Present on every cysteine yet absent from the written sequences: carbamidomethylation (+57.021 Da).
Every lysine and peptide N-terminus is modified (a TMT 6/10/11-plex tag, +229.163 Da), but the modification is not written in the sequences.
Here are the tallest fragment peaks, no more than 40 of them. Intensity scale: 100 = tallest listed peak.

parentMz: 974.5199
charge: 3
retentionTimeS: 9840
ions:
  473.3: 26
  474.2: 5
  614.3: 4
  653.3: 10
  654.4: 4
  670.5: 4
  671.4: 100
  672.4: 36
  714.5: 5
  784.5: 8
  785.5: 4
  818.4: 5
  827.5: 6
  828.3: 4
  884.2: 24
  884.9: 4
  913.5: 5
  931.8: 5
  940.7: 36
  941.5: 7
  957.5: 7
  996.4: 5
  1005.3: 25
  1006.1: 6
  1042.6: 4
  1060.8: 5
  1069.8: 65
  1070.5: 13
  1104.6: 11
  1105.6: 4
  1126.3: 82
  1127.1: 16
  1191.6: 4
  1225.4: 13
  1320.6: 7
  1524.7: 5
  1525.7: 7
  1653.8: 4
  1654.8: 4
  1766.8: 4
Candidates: {"EELLNEFSEGFELLEELPTPK": "very strong"}
Mods: only the fixed ones
Chemical formula: C128[13C]8H211N25[15N]2O43
Calculated monoisotopic mass: 2920.5363 Da
Precursor error: +0.5 ppm
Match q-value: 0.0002
Protein: EEF1A lysine methyltransferase 2 (EEF1AKMT2, Q5JPI9)
Species: Homo sapiens
Order not shown by the fragments: E1-L4, N5-E6, F7-S8, G10-F11, P18-T19, P20-K21
Annotated peaks:
y_4 671.4
b_17++ 1126.3
b_16++ 1069.8
b_14++ 940.7
y_4 M+1 672.4
y_2 473.3
b_15++ 1005.3
b_13++ 884.2
b_19++ 1225.4
b_7 or y_17++ 1104.6
y_4-H2O 653.3
y_5 784.5
b_6 957.5
b_9 1320.6
b_12++ 827.5
b_11 1524.7
b_4 714.5
y_6 913.5
y_2 M+1 474.2
b_12-H2O++ 818.4
y_7 1042.6
b_12 M+1 1654.8
b_12 1653.8
b_8 1191.6
b_13 1766.8
y_5 M+1 785.5

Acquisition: Sample from Homo sapiens. Sample conditions: fraction: 2. Proteins were digested with trypsin. Fragmentation: CID; instrument: Orbitrap Fusion Lumos. Fragment m/z values are accurate only to about 0.5.